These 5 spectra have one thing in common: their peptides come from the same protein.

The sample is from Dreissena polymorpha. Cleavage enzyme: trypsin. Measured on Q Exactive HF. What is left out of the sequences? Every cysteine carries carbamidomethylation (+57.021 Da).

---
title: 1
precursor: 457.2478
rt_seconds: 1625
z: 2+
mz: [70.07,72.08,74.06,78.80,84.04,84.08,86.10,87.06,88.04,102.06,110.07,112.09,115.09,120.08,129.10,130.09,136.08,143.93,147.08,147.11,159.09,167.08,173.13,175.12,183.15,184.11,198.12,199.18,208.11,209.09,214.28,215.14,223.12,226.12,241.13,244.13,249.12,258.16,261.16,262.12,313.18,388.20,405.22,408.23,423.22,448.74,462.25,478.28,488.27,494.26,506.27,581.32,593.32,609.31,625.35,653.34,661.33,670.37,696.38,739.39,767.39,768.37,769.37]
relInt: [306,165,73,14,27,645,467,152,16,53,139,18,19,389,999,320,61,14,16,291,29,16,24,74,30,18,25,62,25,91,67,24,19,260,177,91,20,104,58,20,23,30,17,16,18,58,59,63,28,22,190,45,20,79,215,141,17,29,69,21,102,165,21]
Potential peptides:
* TRFTFNK	0.99
Assignments: a1 = 74.06 | Imm-K-NH3 = 84.08 | Imm-N = 87.06 | Imm-R-NH3 = 112.09 | Imm-F = 120.08 | y1-H2O = 129.10 | y1-NH3 = 130.09 | y1 = 147.11 | b2-NH3 = 241.13 | y2-NH3 = 244.13 | b2 = 258.16 | y2 = 261.16 | b3-NH3 = 388.20 | b3 = 405.22 | y3 = 408.23 | p-NH3++ = 448.74 | a4 = 478.28 | b4-H2O = 488.27 | b4 = 506.27 | a5 = 625.35 | b5 = 653.34 | a6 = 739.39 | b6 = 767.39

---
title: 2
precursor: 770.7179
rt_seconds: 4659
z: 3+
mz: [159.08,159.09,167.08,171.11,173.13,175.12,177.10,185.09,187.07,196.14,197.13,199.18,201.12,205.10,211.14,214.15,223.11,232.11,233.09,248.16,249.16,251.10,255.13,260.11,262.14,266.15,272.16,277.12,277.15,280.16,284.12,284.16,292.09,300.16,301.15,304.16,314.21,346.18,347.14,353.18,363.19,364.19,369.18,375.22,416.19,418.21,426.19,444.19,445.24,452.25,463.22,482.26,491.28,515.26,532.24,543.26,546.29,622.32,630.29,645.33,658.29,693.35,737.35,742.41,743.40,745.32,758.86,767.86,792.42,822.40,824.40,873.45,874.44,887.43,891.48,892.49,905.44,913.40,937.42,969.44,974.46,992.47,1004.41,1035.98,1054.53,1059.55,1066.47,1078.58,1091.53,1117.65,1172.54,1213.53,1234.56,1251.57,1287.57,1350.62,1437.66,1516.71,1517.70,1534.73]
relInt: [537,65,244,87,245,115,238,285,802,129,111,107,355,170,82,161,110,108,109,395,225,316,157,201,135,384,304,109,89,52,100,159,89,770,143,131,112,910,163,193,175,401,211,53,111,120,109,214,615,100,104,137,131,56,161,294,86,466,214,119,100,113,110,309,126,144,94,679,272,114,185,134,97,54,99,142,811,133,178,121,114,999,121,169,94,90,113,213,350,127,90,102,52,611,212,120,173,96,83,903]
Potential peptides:
* DAIYSILPSVCVSPADMKDTK	0.99
Assignments: a2 = 159.08 | internal-PS-H2O = 167.08 | internal-SI-CO = 173.13 | internal-PS = 185.09 | b2 = 187.07 | internal-SI = 201.12 | internal-LP = 211.14 | internal-YS-CO = 223.11 | internal-VC-CO = 232.11 | internal-YS-H2O = 233.09 | y2 = 248.16 | internal-IY-CO = 249.16 | internal-YS = 251.10 | internal-VC = 260.11 | internal-PSV-H2O = 266.15 | a3 = 272.16 | internal-IY = 277.15 | internal-PAD = 284.12 | internal-PSV = 284.16 | b3 = 300.16 | internal-SIL = 314.21 | internal-IYS-H2O = 346.18 | internal-SVC = 347.14 | y3 = 363.19 | internal-IYS = 364.19 | y6++ = 369.18 | internal-PSVC = 444.19 | b4 = 463.22 | y4 = 491.28 | b5-H2O = 532.24 | internal-PSVCV = 543.26 | y5 = 622.32 | internal-PSVCVS = 630.29 | b6-H2O = 645.33 | internal-PADMKD = 658.29 | y6 = 737.35 | y14-H2O++ = 758.86 | y14++ = 767.86 | y15++ = 824.40 | y8-H2O = 887.43 | y8 = 905.44 | y9-H2O = 974.46 | y9 = 992.47 | y10 = 1091.53 | y11 = 1251.57 | y12 = 1350.62 | y13 = 1437.66 | y14-H2O = 1516.71 | y14-NH3 = 1517.70 | y14 = 1534.73

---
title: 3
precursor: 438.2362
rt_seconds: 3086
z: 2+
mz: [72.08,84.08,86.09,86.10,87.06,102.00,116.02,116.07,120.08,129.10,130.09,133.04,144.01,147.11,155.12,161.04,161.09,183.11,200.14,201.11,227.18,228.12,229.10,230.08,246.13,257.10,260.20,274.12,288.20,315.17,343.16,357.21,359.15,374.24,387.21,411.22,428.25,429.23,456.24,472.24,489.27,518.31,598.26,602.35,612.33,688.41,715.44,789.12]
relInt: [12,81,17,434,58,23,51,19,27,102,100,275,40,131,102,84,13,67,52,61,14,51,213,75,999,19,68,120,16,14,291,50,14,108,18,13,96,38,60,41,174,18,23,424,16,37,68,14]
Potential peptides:
* CLLDNIK	0.99
Assignments: Imm-K-NH3 = 84.08 | Imm-L/I = 86.10 | Imm-N = 87.06 | y1-H2O = 129.10 | y1-NH3 = 130.09 | a1 = 133.04 | y1 = 147.11 | internal-LL = 227.18 | internal-DN = 230.08 | a2 = 246.13 | y2 = 260.20 | b2 = 274.12 | internal-LDN = 343.16 | y3-NH3 = 357.21 | y3 = 374.24 | b3 = 387.21 | p-H2O++ = 429.23 | internal-LLDN = 456.24 | y4-NH3 = 472.24 | y4 = 489.27 | b5-H2O = 598.26 | y5 = 602.35 | y6 = 715.44

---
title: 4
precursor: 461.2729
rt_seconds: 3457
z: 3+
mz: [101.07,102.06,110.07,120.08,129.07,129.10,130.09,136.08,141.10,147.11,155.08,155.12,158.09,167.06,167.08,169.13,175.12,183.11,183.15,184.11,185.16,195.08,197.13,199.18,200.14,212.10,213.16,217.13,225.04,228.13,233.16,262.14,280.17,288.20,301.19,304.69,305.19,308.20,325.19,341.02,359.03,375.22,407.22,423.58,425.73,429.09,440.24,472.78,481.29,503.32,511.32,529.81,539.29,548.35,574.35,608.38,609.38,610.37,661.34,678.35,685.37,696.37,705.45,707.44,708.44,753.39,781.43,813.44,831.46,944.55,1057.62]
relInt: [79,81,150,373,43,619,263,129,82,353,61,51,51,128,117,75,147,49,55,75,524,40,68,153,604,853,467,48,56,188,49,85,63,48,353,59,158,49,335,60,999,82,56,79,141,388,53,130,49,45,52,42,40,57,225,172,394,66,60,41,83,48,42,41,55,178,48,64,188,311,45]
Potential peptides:
* IPNILEQAKLDK	0.99
Assignments: Imm-Q = 101.07 | Imm-E = 102.06 | y1-H2O = 129.10 | y1-NH3 = 130.09 | y1 = 147.11 | a2 = 183.15 | y2 = 262.14 | b3 = 325.19 | y3 = 375.22 | y11+++ = 423.58 | y8++ = 472.78 | y4 = 503.32 | y5 = 574.35 | y7-H2O = 813.44 | y7 = 831.46 | y8 = 944.55 | y9 = 1057.62

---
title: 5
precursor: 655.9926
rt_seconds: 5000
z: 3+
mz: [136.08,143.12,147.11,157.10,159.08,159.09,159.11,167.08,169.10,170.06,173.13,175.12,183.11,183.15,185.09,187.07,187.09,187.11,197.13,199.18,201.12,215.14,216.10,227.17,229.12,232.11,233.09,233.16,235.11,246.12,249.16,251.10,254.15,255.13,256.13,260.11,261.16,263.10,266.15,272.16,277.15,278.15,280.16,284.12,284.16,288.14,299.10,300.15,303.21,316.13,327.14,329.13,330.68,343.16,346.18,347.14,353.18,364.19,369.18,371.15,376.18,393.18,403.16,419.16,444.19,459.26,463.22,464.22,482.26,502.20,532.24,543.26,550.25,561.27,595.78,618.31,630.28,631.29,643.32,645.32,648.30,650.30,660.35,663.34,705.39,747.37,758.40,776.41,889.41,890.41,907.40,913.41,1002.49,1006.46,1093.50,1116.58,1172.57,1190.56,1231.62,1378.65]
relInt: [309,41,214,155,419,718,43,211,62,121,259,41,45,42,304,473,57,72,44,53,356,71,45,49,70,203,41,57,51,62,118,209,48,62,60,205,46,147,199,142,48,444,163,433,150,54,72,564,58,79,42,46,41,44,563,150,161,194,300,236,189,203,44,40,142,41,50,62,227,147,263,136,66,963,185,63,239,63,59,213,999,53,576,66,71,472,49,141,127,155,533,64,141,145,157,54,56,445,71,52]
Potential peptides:
* DAIYSILPSVCVSPADMK	0.99
Assignments: Imm-Y = 136.08 | y1 = 147.11 | internal-PS-CO = 157.10 | a2 = 159.08 | internal-PS-H2O = 167.08 | internal-PA = 169.10 | internal-SI-CO = 173.13 | internal-SI-H2O = 183.11 | internal-PS = 185.09 | b2 = 187.07 | internal-SV = 187.11 | internal-IL-CO = 199.18 | internal-SI = 201.12 | internal-IL = 227.17 | internal-VC-CO = 232.11 | internal-YS-H2O = 233.09 | internal-IY-CO = 249.16 | internal-YS = 251.10 | internal-SPA = 256.13 | internal-VC = 260.11 | internal-PSV-H2O = 266.15 | a3 = 272.16 | internal-IY = 277.15 | y2 = 278.15 | internal-PAD = 284.12 | internal-PSV = 284.16 | b3 = 300.15 | internal-SVC-H2O = 329.13 | internal-IYS-H2O = 346.18 | internal-SVC = 347.14 | internal-IYS = 364.19 | y3 = 393.18 | internal-PSVC = 444.19 | b4 = 463.22 | y4 = 464.22 | b5-H2O = 532.24 | y5-H2O = 543.26 | b5 = 550.25 | y5 = 561.27 | y11++ = 595.78 | y6-H2O = 630.28 | y12-H2O++ = 643.32 | b6-H2O = 645.32 | y6 = 648.30 | b6 = 663.34 | y7 = 747.37 | b7-H2O = 758.40 | b7 = 776.41 | y8 = 907.40 | y9 = 1006.46 | y10 = 1093.50 | y11 = 1190.56

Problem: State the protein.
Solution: Uncharacterized protein (DPMN_145644, A0A9D4J1D9).

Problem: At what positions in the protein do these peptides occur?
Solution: IPNILEQAKLDK (226-237), TRFTFNK (279-285), DAIYSILPSVCVSPADMK (405-422), DAIYSILPSVCVSPADMKDTK (405-425), CLLDNIK (445-451).

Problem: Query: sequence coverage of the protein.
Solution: They account for 47 of the protein's 667 residues (7%).